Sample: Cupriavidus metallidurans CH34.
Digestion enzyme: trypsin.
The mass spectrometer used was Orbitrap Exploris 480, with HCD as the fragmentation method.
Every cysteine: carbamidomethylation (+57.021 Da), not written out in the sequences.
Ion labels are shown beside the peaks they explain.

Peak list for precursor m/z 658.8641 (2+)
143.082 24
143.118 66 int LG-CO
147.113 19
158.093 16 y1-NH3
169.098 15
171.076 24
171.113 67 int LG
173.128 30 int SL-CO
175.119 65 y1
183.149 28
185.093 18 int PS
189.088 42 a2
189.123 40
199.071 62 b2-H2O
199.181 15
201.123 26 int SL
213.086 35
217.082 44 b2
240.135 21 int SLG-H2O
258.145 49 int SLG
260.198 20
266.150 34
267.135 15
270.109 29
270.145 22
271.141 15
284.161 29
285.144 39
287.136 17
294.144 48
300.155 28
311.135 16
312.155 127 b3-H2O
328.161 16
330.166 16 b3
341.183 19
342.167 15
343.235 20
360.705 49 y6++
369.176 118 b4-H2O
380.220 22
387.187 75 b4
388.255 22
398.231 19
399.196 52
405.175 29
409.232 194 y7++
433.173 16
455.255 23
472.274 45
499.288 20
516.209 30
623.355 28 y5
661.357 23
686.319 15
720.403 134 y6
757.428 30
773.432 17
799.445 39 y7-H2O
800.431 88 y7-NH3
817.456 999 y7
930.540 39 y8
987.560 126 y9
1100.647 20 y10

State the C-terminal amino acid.
R (arginine).

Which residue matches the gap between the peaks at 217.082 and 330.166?
The residue matching the gap of 113.084 is leucine or isoleucine (L/I), residue mass 113.084.

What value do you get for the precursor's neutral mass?
1315.714 Da, found by subtracting 1.00728 from the m/z and multiplying the difference by 2.

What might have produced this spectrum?
ESLGLPPSTLFR
Estimated confidence: 99%
Competing matches: none found

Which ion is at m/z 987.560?
m/z 987.560 corresponds to y9, i.e. the last 9 residues (GLPPSTLFR), charge 1+.